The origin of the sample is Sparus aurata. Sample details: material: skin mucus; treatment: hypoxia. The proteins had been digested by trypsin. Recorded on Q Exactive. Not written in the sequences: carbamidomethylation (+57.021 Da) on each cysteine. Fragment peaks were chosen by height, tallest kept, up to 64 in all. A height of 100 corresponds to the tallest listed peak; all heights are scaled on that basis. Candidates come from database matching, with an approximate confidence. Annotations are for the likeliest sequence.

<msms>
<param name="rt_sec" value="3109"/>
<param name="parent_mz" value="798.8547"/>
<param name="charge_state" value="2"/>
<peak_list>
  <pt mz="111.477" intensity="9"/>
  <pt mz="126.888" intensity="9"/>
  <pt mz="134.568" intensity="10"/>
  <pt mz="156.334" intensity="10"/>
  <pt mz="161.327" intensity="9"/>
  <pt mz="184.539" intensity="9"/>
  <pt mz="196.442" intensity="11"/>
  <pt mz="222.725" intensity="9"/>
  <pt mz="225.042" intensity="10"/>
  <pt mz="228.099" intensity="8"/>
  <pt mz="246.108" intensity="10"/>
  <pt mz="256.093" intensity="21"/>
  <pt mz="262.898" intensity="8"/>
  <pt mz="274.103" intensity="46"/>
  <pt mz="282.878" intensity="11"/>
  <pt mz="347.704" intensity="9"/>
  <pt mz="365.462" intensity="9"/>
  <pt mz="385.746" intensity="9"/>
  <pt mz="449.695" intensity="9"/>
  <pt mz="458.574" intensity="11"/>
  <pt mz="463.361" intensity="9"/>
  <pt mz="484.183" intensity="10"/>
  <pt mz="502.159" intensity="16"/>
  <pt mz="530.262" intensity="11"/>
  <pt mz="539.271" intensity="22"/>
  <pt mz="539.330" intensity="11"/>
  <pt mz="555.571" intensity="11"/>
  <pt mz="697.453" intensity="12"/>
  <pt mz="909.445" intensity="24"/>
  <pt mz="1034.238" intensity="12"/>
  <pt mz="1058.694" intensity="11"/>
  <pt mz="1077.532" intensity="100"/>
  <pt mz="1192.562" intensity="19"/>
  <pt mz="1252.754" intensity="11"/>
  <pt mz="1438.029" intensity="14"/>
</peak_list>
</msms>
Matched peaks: 909.45: y8; 1077.53: y10; 539.27: y10++; 1192.56: y11; 274.10: b3; 530.26: y10-H2O++; 256.09: b3-H2O; 502.16: b5-H2O; 246.11: a3
Likeliest peptide: DGTMDPAGTCTTLTR [90%]